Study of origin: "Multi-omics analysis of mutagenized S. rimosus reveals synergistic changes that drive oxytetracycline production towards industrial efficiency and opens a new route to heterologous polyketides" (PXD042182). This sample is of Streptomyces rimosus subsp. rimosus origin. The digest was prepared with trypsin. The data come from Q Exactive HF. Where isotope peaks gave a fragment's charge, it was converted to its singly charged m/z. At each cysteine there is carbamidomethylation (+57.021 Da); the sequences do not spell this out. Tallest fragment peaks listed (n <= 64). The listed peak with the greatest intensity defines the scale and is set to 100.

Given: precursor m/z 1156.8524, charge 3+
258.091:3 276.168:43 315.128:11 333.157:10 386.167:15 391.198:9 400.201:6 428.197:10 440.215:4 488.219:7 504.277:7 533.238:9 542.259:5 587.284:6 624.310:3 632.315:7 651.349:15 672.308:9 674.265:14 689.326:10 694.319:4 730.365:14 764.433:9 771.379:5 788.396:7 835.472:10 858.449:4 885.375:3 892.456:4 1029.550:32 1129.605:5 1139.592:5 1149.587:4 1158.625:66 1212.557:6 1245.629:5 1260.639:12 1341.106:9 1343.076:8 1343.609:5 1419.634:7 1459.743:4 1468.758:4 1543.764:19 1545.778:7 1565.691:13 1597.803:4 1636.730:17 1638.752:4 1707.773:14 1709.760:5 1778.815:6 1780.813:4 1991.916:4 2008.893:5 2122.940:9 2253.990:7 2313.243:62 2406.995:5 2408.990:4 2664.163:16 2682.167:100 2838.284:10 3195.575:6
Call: AENAFVGVPCGIMDQTAAACCTDGHALFLDTR (0.99)
Modifications: only the fixed ones | Calculated monoisotopic mass: 3467.5367 Da | Bonds covered: 21 of 31 | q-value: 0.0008 | Protein: Galactokinase (galK, A0ABY3ZA23) | Position in protein: 173-204 | Protein's organism: Streptomyces rimosus | Order taken from the database: A1-N3, P9-C10, G11-I12, D14-T16, T22-D23, G24-H25, T31-R32
Assignments: internal-PC 258.09, y2 276.17, b3 315.13, internal-NAF 333.16, b4 386.17, y3 391.20, internal-PCGI 428.20, internal-IMDQ 488.22, y4 504.28, b5 533.24, b6 632.32, y5 651.35, b7-NH3 672.31, internal-PCGIMD 674.27, b7 689.33, y12-H2O(2+) 694.32, y6 764.43, b8-NH3 771.38, b8 788.40, y7 835.47, y9 1029.55, y22(2+) 1212.56, y11 1245.63, y24(2+) 1341.11, y13 1565.69, y14 1636.73, b31-H2O(2+) 1638.75, y15 1707.77, y16 1778.82, y19 2122.94, y20 2253.99, y24-NH3 2664.16